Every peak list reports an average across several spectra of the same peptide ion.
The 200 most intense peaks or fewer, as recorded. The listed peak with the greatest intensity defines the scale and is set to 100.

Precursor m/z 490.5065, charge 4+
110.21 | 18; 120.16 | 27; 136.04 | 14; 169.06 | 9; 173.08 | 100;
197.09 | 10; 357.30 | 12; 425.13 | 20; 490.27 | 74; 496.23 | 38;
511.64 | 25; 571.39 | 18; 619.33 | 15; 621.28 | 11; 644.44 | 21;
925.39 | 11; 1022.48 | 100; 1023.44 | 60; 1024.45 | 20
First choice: AQ[Deamidated]SLLSAGAHPTAAADALHR
Estimated confidence: probable
Molecular formula: C83H135N27O28
Calculated monoisotopic mass: 1957.9970 Da
Bonds covered: 5 of 19
Fragment matches: {"110.21": "imm. H", "173.08": "a2", "425.13": "y3", "496.23": "y4", "511.64": "y10²⁺", "571.39": "y11-H2O²⁺", "644.44": "y13²⁺", "925.39": "y9", "1022.48": "y10", "1023.44": "y10+i"}

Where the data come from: Material from Zea mays was analysed. Tandem mass spectra were obtained by HCD. The fragment scans are low resolution (about ±0.5 m/z).